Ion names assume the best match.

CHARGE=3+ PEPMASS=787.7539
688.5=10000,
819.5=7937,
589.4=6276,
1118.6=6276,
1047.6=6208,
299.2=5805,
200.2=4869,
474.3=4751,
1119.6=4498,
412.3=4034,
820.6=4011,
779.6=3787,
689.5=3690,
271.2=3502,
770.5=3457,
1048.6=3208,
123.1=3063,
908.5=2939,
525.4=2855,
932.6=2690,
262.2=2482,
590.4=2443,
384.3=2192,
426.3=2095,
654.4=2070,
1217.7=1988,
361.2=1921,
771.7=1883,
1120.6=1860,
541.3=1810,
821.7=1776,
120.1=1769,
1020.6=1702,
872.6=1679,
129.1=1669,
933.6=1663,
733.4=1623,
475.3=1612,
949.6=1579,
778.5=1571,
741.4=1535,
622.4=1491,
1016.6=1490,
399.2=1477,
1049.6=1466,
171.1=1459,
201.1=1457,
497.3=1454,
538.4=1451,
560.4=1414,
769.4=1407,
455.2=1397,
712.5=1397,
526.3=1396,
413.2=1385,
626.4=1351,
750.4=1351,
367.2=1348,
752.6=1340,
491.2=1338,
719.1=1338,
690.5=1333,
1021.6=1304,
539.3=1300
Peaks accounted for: 262.2 -> y2, 361.2 -> y3, 474.3 -> y4, 589.4 -> y5, 688.5 -> y6, 819.5 -> y7, 932.6 -> y8, 1047.6 -> y9, 1118.6 -> y10, 1217.7 -> y11, 129.1 -> b2, 200.2 -> b3, 299.2 -> b4, 412.3 -> b5, 525.4 -> b6, 654.4 -> b7, 741.4 -> b8, 1016.6 -> b10, 622.4 -> b12++, 271.2 -> a4, 384.3 -> a5, 497.3 -> a6, 120.1 -> F immonium, 413.2 -> b5 isotope, 475.3 -> y4 isotope, 590.4 -> y5 isotope, 689.5 -> y6 isotope, 820.6 -> y7 isotope, 933.6 -> y8 isotope, 1048.6 -> y9 isotope, 1119.6 -> y10 isotope
Matches:
* GAAVIIESQFQVADLMVDLVSR, probability 99%
Formula: C104H173N27O33S; Monoisotopic mass: 2360.2410 Da; Precursor error: -0.5 ppm; Explained intensity: 65%; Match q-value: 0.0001

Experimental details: Protease: trypsin. The measurements used Orbitrap Fusion as the mass spectrometer and HCD for fragmentation. Fragments were measured at unit resolution, so match them within 0.5 m/z.